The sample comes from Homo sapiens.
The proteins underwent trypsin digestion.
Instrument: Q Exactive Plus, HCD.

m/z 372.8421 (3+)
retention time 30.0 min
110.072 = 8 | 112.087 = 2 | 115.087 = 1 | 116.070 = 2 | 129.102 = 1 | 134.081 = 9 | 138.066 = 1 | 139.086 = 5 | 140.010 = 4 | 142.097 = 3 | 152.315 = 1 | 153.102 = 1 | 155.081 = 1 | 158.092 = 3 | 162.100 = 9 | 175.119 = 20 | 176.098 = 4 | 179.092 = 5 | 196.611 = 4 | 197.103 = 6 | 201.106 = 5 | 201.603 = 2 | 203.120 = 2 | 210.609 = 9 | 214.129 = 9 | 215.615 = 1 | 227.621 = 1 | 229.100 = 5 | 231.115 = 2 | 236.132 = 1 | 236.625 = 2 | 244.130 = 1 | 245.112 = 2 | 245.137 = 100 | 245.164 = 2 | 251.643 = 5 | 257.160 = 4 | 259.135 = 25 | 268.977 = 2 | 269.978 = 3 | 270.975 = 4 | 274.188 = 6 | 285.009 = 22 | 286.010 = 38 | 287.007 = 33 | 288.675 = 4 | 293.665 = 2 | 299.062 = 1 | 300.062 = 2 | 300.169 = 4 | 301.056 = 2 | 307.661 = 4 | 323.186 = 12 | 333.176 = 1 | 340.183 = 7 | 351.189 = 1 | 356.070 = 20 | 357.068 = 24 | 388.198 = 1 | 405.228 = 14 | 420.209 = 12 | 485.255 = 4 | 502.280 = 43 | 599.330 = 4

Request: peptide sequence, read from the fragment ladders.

Since the precursor at m/z 372.8421 has charge 3+, its neutral mass is 1115.504 Da.

Starting from water plus a proton (19.018), the y series reads from the C-terminus:
y1 175.119: +156.101 = R
y2 274.188: +99.069 = V
y3 405.228: +131.040 = M
y4 502.280: +97.052 = P
y5 599.330: +97.050 = P
How far from the last y ion to MH+? 517.18 = a stretch of undetermined residues

With a proton (1.007) as the starting point, the b ladder from the N-terminus reads:
b2 214.129: +213.122 = a gap that fits G + R, or N + V (order open)
b3 351.189: +137.060 = H

From b 351.189, y 599.330 and the neutral mass: 167.00 = S(+79.97)

Sequence with mass gaps: <213.122>HS(+79.97)PPMVR.

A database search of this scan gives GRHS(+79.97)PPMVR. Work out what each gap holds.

GR accounts for the 213.122 gap (calc. 213.123).
Total: 1115.506 Da calculated, 1115.504 Da from the precursor.

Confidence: very strong
Assignments: Imm-H 110.072; Imm-R-NH3 112.087; y1-NH3 158.092; y1 175.119; b3 2+ 176.098; b2-NH3 197.103; y3 2+ 203.120; b4-H3PO4 2+ 210.609; b2 214.129; y4 2+ 251.643; y2-NH3 257.160; b5-H3PO4 2+ 259.135; y2 274.188; y5 2+ 300.169; b6-H3PO4 2+ 307.661; b3-H2O 333.176; p-H3PO4 3+ 340.183; b3 351.189; y3-NH3 388.198; y3 405.228; b4-H3PO4 420.209; y4-NH3 485.255; y4 502.280; y5 599.330